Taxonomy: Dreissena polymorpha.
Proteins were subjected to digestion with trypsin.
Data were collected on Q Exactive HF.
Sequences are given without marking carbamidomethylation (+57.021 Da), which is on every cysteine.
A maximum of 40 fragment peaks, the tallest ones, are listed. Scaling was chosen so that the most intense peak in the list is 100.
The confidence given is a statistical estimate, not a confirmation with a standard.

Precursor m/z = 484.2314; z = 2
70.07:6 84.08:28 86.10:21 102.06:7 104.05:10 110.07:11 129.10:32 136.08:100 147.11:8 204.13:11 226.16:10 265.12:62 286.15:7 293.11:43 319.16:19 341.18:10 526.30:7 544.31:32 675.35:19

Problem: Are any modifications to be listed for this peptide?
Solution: No, none.

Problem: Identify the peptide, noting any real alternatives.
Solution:
#1 YEMPKDGK (confidence 0.99)

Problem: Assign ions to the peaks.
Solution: 70.07 = imm(P), 84.08 = imm(K-NH3), 102.06 = imm(E), 104.05 = imm(M), 129.10 = y1-H2O, 136.08 = imm(Y), 147.11 = y1, 204.13 = y2, 226.16 = internal-PK, 265.12 = a2, 293.11 = b2, 319.16 = y3, 341.18 = internal-PKD, 544.31 = y5, 675.35 = y6

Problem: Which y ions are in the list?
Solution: y1, y2, y3, y5 and y6.